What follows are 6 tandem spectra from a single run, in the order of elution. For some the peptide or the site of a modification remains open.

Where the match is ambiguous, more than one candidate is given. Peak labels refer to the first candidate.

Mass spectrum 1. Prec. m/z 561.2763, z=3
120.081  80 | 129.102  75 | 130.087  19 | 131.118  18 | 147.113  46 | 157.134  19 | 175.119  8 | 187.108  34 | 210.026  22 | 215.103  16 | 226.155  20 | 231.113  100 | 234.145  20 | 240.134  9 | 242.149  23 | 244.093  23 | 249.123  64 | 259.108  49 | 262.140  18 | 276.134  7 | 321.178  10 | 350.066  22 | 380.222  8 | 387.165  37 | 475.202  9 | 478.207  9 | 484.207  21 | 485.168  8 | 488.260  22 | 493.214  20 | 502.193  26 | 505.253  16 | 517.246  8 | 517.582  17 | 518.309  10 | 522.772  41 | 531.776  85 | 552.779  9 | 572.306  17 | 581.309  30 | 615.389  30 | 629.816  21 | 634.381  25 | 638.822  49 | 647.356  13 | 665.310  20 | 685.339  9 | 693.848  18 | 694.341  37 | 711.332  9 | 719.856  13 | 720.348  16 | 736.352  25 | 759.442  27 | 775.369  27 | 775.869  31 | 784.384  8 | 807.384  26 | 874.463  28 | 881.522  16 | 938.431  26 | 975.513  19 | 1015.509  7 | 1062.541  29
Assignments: 531.776 y10++, 120.081 immonium F, 129.102 y1-H2O, 249.123 a2, 259.108 b2-H2O, 638.822 y12++, 147.113 y1, 522.772 y10-H2O++, 694.341 y13-NH3++, 387.165 b3-H2O, 187.108 y3-NH3++, 581.309 y11++, 615.389 y5, 1062.541 y10, 874.463 y8, 759.442 y7, 502.193 b4-H2O, 244.093 internal QD, 488.260 y9++, 629.816 y12-H2O++, 226.155 internal PK, 130.087 y1-NH3, 975.513 y9, 262.140 y2, 693.848 y13-H2O++, 572.306 y11-H2O++, 215.103 internal DV, 380.222 y7++, 276.134 internal FQ
Leading candidate: EFQDVSTDGSPKKDK picked at isotope +1 (very strong, 99%)
Theoretical neutral mass: 1679.8002 Da | Intensity explained: 60% | Order taken from the database: E1-Q3, G9-S10, P11-K13

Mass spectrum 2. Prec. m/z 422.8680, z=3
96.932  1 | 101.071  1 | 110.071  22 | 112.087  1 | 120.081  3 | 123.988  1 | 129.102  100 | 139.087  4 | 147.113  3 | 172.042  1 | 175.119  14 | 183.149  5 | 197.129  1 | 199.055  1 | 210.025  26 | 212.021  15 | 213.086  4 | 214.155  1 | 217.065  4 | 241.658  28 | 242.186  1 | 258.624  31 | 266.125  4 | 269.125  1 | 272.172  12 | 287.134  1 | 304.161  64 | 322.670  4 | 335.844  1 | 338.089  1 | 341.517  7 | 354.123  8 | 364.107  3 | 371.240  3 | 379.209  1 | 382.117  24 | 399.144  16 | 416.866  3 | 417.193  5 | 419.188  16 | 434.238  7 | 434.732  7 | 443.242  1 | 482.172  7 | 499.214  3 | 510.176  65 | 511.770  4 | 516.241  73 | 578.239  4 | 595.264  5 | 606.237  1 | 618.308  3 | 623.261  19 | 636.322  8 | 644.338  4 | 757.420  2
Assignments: 516.241 y4, 510.176 b4, 304.161 y2, 258.624 y4++, 382.117 b3, 110.071 immonium H, 623.261 b5, 419.188 y3, 175.119 y1, 354.123 a3, 434.732 y7-NH3++, 341.517 y8+++, 434.238 y7-H2O++, 417.193 precursor-NH3+++, 595.264 a5, 213.086 internal PD, 217.065 a2, 266.125 internal HQ, 511.770 y8++, 322.670 y5++, 644.338 y5, 499.214 y4-NH3, 416.866 precursor-H2O+++, 364.107 b3-H2O, 757.420 y6, 379.209 y6++, 287.134 y2-NH3, 112.087 immonium R-NH3, 606.237 b5-NH3, 242.186 internal LK, 443.242 y7++, 101.071 immonium Q
Leading candidate: C[Pyro-carbamidomethyl]THQLKPDER (moderate, 75%)

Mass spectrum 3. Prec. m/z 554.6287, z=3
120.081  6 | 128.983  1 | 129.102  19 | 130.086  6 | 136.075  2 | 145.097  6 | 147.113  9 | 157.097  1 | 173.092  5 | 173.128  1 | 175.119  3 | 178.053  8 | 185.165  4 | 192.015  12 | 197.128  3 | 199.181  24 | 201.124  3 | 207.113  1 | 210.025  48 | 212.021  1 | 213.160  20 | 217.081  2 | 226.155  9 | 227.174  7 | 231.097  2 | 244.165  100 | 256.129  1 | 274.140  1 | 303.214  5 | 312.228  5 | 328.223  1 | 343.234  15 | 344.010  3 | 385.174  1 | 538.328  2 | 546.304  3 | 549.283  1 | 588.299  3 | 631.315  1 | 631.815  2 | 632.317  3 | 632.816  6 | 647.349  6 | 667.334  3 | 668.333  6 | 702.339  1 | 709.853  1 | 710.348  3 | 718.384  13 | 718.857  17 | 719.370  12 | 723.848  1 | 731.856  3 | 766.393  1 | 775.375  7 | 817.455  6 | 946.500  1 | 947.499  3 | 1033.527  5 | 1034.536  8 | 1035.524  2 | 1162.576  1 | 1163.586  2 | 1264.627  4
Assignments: 199.181 a2, 129.102 y1-H2O, 718.384 y6, 147.113 y1, 227.174 b2, 647.349 y5, 817.455 y7, 130.086 y1-NH3, 1033.527 y9, 303.214 y2, 632.317 y11++, 546.304 y4, 1163.586 y10 isotope, 766.393 y14-NH3++, 946.500 y8, 256.129 internal TAT-H2O, 328.223 b3, 274.140 internal TAT, 1162.576 y10
Leading candidate: LLTATESEVATQN[Deamidated]RK (strong, 95%)
Theoretical neutral mass: 1660.8632 Da | Mass error: +0.7 ppm | Intensity explained: 25% | Source protein: Tropomyosin-2 (Tm2, P09491) | Organism: Drosophila melanogaster | Order taken from the database: Q12-N13

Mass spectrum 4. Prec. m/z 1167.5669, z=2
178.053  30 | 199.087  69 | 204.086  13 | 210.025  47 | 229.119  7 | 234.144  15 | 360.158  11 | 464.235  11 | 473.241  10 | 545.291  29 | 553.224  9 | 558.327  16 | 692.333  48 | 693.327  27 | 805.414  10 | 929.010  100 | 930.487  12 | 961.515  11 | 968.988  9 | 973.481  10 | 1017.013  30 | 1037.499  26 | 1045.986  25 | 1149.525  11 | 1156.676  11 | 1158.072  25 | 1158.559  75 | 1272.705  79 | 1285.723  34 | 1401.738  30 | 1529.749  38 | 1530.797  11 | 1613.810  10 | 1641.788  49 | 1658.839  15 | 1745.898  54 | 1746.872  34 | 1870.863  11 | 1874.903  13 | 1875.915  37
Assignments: 1272.705 y11, 1158.559 precursor-NH3++, 1745.898 y15, 1641.788 b15, 692.333 y6, 1401.738 y12, 1017.013 y18++, 1158.072 precursor-H2O++, 1658.839 y14, 234.144 y2, 464.235 y4, 961.515 y8, 805.414 y7, 973.481 y17++, 1613.810 a15
Leading candidate: NADSSLSEQEPTLRIPMTESK picked at isotope +1 (strong, 95%); else N[Deamidated]ADSSLSEQEPTLRIPMTESK (very weak, 5%)
The extra dalton could be deamidation or an isotope peak.
Theoretical neutral mass: 2332.1217 Da | Intensity explained: 42% | Source protein: Eukaryotic translation initiation factor 3 subunit I (eIF3i, O02195) | Organism: Drosophila melanogaster | Order taken from the database: N1-D3, S5-L6, E8-Q9, P11-L13, P16-M17, T18-E19, S20-K21

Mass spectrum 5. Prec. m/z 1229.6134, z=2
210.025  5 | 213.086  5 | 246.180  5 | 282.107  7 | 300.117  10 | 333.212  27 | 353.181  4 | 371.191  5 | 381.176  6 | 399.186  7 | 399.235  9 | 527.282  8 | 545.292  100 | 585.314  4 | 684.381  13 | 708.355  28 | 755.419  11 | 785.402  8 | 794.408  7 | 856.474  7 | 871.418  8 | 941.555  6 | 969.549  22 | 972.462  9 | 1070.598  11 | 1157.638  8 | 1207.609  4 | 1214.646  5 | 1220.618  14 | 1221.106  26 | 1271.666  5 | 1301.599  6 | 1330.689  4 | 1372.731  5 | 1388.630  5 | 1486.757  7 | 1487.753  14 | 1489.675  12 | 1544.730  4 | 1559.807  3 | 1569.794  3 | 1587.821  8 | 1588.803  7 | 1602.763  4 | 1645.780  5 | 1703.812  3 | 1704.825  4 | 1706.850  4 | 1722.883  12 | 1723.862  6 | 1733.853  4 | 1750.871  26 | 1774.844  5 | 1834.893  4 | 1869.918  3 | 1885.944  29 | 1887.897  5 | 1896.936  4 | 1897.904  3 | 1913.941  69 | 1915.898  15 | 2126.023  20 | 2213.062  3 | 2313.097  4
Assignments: 1221.106 precursor-NH3++, 1220.618 precursor-H2O++, 684.381 b5, 755.419 b6, 399.235 b3, 1271.666 b11, 1214.646 b10, 246.180 y2, 1774.844 y17, 585.314 b4, 1704.825 y16 isotope, 2213.062 b20, 1703.812 y16
Leading candidate: RLEWVAYIS[Dehydrated]NGGGSTYYPDTVK (very weak, 35%)

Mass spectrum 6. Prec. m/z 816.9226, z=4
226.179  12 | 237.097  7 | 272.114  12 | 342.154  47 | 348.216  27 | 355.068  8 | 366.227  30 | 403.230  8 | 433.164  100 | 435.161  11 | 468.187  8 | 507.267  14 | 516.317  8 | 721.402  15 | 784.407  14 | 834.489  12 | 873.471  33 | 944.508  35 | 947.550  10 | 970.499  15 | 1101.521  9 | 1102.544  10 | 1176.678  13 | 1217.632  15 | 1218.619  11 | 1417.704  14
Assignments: 721.402 y6, 970.499 b9, 507.267 y4, 784.407 b7, 1176.678 y10, 834.489 y7, 947.550 y8, 1101.521 b10
Leading candidate: IANDKELDAMLGEASGPIN[Deamidated]FTQLLTLFANR picked at isotope +1 (moderate, 65%); else IANDKELDAMLGEASGPINFTQLLTLFANR picked at isotope +2 (very weak, 20%)
The extra dalton could be deamidation or an isotope peak.
Source protein: Myosin regulatory light chain 2 (Mlc2, P18432) | Organism: Drosophila melanogaster

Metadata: Sample species: Drosophila melanogaster. Sample details: material: whole larvae lysate; extract: anti-Myc immunoprecipitation. The proteins had been digested by trypsin. What were the spectra measured on? Q Exactive.